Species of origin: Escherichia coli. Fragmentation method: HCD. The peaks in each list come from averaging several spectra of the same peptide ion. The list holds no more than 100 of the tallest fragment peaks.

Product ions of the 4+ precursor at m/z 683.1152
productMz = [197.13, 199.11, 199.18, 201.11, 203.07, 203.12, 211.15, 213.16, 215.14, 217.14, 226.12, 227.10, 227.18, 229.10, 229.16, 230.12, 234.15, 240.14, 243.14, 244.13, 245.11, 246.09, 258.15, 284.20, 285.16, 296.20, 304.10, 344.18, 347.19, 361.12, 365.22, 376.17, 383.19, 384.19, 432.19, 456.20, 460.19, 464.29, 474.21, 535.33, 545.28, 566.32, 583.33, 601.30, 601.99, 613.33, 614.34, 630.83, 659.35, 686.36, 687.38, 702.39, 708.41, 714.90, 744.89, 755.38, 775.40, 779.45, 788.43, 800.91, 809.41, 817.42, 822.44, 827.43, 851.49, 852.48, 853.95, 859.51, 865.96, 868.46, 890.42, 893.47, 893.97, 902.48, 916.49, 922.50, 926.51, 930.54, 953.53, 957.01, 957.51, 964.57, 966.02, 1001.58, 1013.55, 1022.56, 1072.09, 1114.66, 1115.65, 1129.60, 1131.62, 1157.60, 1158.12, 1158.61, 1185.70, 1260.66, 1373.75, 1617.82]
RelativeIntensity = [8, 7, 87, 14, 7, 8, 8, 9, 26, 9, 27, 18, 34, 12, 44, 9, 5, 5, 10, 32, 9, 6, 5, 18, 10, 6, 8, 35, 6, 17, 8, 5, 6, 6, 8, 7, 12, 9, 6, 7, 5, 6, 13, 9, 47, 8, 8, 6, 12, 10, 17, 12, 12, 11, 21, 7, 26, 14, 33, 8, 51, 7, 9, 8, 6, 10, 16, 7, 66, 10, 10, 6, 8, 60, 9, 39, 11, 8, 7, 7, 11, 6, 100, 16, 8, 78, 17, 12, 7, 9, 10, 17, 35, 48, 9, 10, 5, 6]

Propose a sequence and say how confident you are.
  ILGMGDVLSLIEDIESKVDRAQAEK: 0.99

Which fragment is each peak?
199.18 [a2]; 213.16 [internal VL]; 215.14 [internal IE-CO]; 227.18 [b2]; 243.14 [internal IE]; 246.09 [internal GMG]; 258.15 [y2-H2O]; 284.20 [b3]; 304.10 [internal MGD]; 347.19 [y3]; 361.12 [internal GMGD]; 566.32 [y10++]; 630.83 [y11++]; 686.36 [b7]; 687.38 [y12++]; 702.39 [y6]; 744.89 [y13++]; 800.91 [y14-NH3++]; 809.41 [y14++]; 817.42 [y7]; 865.96 [y15++]; 868.46 [b9-H2O]; 916.49 [y8]; 922.50 [y16++]; 957.51 [y17-NH3++]; 966.02 [y17++]; 1013.55 [y18-H2O++]; 1022.56 [y18++]; 1072.09 [y19++]; 1129.60 [y20++]; 1131.62 [y10]; 1158.12 [y21++]; 1158.61 [y21++ 13C]; 1260.66 [y11]; 1373.75 [y12]; 1617.82 [y14]